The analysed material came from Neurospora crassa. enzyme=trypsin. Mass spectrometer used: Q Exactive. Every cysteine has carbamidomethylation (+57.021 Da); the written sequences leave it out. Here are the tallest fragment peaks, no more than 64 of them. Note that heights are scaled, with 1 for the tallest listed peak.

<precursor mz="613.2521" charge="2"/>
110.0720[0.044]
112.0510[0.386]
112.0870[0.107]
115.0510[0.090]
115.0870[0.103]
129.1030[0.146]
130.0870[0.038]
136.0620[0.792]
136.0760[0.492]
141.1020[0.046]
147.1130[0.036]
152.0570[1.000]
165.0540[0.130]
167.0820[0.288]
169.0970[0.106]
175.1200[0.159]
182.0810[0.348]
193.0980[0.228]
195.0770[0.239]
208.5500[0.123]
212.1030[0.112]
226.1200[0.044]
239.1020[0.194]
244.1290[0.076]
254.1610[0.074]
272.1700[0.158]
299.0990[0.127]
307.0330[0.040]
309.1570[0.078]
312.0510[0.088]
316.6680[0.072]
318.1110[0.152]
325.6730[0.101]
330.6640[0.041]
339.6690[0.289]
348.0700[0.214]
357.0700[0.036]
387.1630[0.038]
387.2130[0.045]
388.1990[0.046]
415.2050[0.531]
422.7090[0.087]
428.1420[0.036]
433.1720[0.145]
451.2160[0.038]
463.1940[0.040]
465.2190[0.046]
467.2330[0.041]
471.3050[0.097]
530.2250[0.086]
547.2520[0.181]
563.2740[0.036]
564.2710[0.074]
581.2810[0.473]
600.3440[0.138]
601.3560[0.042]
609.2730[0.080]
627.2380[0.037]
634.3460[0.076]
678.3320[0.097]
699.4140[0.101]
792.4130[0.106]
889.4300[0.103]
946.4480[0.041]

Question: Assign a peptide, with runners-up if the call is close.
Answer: GGSGRPS[Phospho]PPNGY - confident, 99%

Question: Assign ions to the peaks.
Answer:
112.0870 → imm R-NH3
115.0510 → b(2)
136.0760 → imm Y
182.0810 → y(1)
239.1020 → y(2)
309.1570 → PPN internal
339.6690 → b(8)-H3PO4++
387.2130 → a(5)
388.1990 → b(9)-H3PO4++
415.2050 → b(5)
433.1720 → y(4)-NH3
530.2250 → y(5)-NH3
547.2520 → y(5)
564.2710 → prec-H3PO4++
581.2810 → b(7)-H3PO4
678.3320 → b(8)-H3PO4
889.4300 → b(10)-H3PO4
946.4480 → b(11)-H3PO4

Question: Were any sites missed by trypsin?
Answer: None present.

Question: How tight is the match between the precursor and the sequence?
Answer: That is an error of -2.3 ppm, since the calculated m/z is 613.2535.

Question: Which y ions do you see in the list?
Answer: y1, y2 and y5.